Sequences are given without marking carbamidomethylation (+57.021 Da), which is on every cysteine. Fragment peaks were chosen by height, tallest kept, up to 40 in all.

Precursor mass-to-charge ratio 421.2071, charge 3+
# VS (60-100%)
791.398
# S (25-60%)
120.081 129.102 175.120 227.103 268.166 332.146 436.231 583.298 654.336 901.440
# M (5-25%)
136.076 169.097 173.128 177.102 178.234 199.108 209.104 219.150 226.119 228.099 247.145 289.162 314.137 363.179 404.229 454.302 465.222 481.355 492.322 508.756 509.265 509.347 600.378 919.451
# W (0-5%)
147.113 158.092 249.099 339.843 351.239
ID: GSTPQHAFFGGR, 0.99
Formula: C56H80N18O16
Bonds covered: 8 of 11
Protein: SWI/SNF-related matrix-associated actin-dependent regulator of chromatin subfamily A containing DEAD/H box 1 homolog (LOC113501741, A0A7E5WDG9)
Residues: 143-154
Organism: Trichoplusia ni
Precursor neutral mass: 1260.599 Da
Order taken from the database: G1-T3
Assigned peaks:
| m/z | ion |
|---|---|
| 175.120 | y1 |
| 289.162 | y3 |
| 436.231 | y4 |
| 583.298 | y5 |
| 654.336 | y6 |
| 791.398 | y7 |
| 919.451 | y8 |
| 508.756 | y9++ |
| 158.092 | y1-NH3 |
| 228.099 | b3-H2O |
| 199.108 | TP internal |
| 209.104 | HA internal |
| 226.119 | PQ internal |
| 363.179 | PQH internal |
| 120.081 | Imm-F |

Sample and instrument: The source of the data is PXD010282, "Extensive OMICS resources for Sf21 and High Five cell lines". Species in the dataset: Spodoptera frugiperda and Trichoplusia ni. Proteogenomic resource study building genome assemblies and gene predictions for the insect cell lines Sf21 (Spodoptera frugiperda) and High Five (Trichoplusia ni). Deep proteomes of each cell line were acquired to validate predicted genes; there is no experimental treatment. The peptides result from digestion with trypsin. The peak lists were processed by MaxQuant, which moves fragments of known charge to their 1+ m/z.